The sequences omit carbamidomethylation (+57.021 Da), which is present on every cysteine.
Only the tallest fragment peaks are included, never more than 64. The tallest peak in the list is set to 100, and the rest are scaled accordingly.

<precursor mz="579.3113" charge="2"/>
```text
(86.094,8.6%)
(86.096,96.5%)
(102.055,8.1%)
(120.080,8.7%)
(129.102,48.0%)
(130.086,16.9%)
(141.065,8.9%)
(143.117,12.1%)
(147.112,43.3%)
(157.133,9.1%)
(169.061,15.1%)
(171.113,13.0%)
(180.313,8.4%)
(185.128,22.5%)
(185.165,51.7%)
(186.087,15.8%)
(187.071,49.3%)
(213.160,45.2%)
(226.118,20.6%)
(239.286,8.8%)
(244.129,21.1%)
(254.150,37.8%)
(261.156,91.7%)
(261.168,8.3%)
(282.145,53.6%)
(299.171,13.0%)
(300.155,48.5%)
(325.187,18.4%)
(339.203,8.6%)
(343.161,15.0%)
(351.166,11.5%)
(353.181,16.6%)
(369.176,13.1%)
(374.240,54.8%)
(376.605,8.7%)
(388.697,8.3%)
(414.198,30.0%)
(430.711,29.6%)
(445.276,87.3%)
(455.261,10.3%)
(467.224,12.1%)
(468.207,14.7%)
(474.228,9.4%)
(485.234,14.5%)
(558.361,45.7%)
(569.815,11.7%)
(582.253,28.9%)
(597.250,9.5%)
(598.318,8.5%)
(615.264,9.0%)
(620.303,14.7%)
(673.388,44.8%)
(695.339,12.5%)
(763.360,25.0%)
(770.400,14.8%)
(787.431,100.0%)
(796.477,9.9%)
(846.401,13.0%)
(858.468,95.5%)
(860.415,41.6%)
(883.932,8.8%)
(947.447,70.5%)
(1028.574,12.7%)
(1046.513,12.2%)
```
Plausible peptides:
1. Q(+0.98)GLANDIALNK 0.99
Calculated mass: 1156.6088 Da
Error: -0.7 ppm
Explained intensity: 68%
Bonds covered: 10 of 10
Stretches of unproven order: none
Annotated peaks: 147.112 = y_1+ | 261.156 = y_2+ | 374.240 = y_3+ | 445.276 = y_4+ | 558.361 = y_5+ | 673.388 = y_6+ | 787.431 = y_7+ | 858.468 = y_8+ | 1028.574 = y_10+ | 187.071 = b_2+ | 300.155 = b_3+ | 485.234 = b_5+ | 129.102 = y_1-H2O+ | 130.086 = y_1-NH3+ | 244.129 = y_2-NH3+ | 770.400 = y_7-NH3+ | 169.061 = b_2-H2O+ | 282.145 = b_3-H2O+ | 353.181 = b_4-H2O+ | 467.224 = b_5-H2O+ | 468.207 = b_5-NH3+ | 582.253 = b_6-H2O+ | 695.339 = b_7-H2O+ | 102.055 = a_1+ | 143.117 = int(GL-CO) | 157.133 = int(LA-CO) | 171.113 = int(GL) | 185.128 = int(LA) | 186.087 = int(AN) | 299.171 = int(LAN) | 343.161 = int(NDI) | 414.198 = int(LAND) | 86.096 = imm L/I

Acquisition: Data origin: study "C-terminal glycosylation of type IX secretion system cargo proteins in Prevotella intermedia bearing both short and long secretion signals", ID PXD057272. Sample organism: Prevotella intermedia ATCC 25611 = DSM 20706. Cleaved with trypsin. These spectra were measured on Orbitrap Fusion Lumos.